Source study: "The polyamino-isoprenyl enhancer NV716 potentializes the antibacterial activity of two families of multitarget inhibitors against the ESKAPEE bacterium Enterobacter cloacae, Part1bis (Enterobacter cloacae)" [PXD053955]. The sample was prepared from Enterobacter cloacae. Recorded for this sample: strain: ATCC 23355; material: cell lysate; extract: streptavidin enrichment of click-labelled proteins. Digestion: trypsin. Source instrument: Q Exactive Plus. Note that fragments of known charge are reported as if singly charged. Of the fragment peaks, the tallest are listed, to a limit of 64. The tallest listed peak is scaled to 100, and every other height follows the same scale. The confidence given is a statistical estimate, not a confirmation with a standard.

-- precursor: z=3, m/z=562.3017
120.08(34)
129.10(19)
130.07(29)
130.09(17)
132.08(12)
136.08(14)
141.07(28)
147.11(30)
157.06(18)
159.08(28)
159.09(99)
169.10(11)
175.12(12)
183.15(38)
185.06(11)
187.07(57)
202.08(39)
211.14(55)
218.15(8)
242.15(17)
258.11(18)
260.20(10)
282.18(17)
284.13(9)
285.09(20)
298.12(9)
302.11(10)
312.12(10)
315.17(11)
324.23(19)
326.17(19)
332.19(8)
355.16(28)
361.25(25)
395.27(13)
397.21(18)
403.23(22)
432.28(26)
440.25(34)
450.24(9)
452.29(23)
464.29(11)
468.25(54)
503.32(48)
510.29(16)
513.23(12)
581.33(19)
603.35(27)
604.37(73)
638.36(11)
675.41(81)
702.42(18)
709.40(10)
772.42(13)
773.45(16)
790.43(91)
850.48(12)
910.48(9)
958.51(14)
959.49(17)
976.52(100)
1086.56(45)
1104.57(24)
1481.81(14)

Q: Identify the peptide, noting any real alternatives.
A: ADAPLIQWDATAATLK - 99%

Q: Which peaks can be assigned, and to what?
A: 976.52 [y9+], 159.09 [immonium W], 790.43 [y8+], 675.41 [y7+], 604.37 [y6+], 187.07 [b2+], 211.14 [PL internal], 468.25 [b5+], 503.32 [y5+], 1086.56 [y10-H2O+], 183.15 [PL-CO internal], 440.25 [a5+], 147.11 [y1+], 159.08 [a2+], 355.16 [b4+], 432.28 [y4+], 361.25 [y3+], 1104.57 [y10+], 452.29 [PLIQ internal], 581.33 [b6+], 129.10 [y1-H2O+], 324.23 [PLI internal], 397.21 [DAPL internal], 258.11 [b3+], 282.18 [APL internal], 242.15 [IQ internal], 130.09 [y1-NH3+], 959.49 [y9-NH3+], 958.51 [y9-H2O+], 1481.81 [y14-NH3+], 772.42 [y8-H2O+], 395.27 [APLI internal], 315.17 [ATAA internal], 169.10 [AP internal], 260.20 [y2+], 709.40 [b7+], 302.11 [WD internal], 284.13 [DAP internal], 450.24 [b5-H2O+]

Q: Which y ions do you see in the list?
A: y1, y2, y3, y4, y5, y6, y7, y8, y9 and y10.